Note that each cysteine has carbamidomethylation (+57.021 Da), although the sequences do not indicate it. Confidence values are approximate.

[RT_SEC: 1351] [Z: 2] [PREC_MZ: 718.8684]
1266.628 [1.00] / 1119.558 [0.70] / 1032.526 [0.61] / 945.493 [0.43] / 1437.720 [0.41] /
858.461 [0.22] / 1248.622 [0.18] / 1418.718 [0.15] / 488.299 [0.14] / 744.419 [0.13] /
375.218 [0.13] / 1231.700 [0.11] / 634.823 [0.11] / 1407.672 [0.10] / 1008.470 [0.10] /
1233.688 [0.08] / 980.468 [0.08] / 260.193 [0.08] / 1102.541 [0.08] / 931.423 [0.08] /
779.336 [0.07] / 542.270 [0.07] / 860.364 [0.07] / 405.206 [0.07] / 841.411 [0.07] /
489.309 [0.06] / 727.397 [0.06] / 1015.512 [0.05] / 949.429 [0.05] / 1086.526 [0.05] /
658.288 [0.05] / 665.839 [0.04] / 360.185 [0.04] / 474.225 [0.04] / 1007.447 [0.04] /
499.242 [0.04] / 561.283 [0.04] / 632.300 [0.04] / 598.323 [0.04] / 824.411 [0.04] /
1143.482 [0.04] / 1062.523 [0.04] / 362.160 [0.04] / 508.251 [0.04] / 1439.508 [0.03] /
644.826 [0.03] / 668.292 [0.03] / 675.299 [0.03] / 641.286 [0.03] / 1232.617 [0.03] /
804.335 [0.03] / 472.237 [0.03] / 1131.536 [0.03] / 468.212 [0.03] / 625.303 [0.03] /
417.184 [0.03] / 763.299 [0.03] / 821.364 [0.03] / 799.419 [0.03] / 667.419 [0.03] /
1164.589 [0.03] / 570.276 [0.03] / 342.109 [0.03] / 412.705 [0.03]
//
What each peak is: 260.193 [y2], 375.218 [y3], 488.299 [y4], 744.419 [y6], 858.461 [y7], 945.493 [y8], 1032.526 [y9], 1119.558 [y10], 1266.628 [y11], 405.206 [b4], 821.364 [b8], 949.429 [b9], 1062.523 [b10], 727.397 [y6-NH3], 1015.512 [y9-NH3], 508.251 [y9-NH3(2+)], 1102.541 [y10-NH3], 1248.622 [y11-H2O], 625.303 [y11-NH3(2+)], 474.225 [b5-H2O], 675.299 [b7-H2O], 804.335 [b8-NH3], 931.423 [b9-H2O]
Peptide matches:
1) AVFSSSNQQIDIK (99%)
Theoretical neutral mass: 1435.7307 Da
Error: -5.9 ppm
Matched intensity: 63%
From protein: Coatomer subunit alpha (PDIGIT_LOCUS8396, A0A9W4XRX3)
Protein positions: 438-450
Precursor neutral mass: 1435.722 Da
Peptide ends: one end was not made by the enzyme

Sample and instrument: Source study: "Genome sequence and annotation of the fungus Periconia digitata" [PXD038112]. Material from Periconia digitata was analysed. Experimental condition: strain: Y3 (CNCM I-4278); material: mycelium. Proteins were cut into peptides with trypsin. Instrument for these spectra: timsTOF Pro.